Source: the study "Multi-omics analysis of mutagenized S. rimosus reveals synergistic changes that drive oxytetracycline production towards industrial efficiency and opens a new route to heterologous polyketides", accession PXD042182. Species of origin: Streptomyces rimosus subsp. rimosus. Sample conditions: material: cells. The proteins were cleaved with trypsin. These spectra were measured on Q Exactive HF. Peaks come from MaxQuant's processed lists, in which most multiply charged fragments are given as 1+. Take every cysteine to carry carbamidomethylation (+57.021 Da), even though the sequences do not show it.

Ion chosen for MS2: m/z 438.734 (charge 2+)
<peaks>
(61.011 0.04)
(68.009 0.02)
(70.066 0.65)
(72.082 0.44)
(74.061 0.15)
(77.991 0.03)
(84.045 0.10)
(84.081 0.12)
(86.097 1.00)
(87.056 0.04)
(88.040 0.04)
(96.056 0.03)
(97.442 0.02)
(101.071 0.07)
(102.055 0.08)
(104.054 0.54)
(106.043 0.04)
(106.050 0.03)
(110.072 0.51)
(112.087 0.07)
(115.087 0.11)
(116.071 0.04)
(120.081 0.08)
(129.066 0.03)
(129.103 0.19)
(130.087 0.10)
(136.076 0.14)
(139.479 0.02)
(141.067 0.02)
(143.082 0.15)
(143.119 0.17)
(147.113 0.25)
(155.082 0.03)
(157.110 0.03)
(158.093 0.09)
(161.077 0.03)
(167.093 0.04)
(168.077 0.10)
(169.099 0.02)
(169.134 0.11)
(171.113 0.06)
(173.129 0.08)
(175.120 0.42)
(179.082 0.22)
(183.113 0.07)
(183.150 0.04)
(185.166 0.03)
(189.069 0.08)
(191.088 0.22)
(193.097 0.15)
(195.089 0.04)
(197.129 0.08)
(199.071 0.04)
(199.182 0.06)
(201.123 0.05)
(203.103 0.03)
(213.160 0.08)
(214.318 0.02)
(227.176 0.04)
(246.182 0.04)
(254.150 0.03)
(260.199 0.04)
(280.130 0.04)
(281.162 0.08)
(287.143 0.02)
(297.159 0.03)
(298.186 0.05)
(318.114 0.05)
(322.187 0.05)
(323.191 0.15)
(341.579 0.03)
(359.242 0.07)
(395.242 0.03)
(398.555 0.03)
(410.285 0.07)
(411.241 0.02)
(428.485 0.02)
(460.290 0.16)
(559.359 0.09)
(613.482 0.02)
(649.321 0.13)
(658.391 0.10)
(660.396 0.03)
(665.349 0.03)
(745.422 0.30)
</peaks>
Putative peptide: MGEVTLAR
ID confidence: 0.99
PTMs: none
Calculated mass: 875.4535 Da
Explained intensity: 40%
Backbone bonds with an ion: 6 of 7
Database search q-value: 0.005
Protein's organism: Streptomyces rimosus
Measured neutral mass: 875.453 Da
Peptide ends: one end was not made by the enzyme
Identified fragments:
72.082: imm V
74.061: imm T
84.045: imm E-H2O
86.097: imm L/I
102.055: imm E
104.054: imm M
112.087: imm R-NH3
157.110: y1-H2O
158.093: y1-NH3
161.077: a2
175.120: y1
189.069: b2
318.114: b3
359.242: y3
460.290: y4
559.359: y5
745.422: y7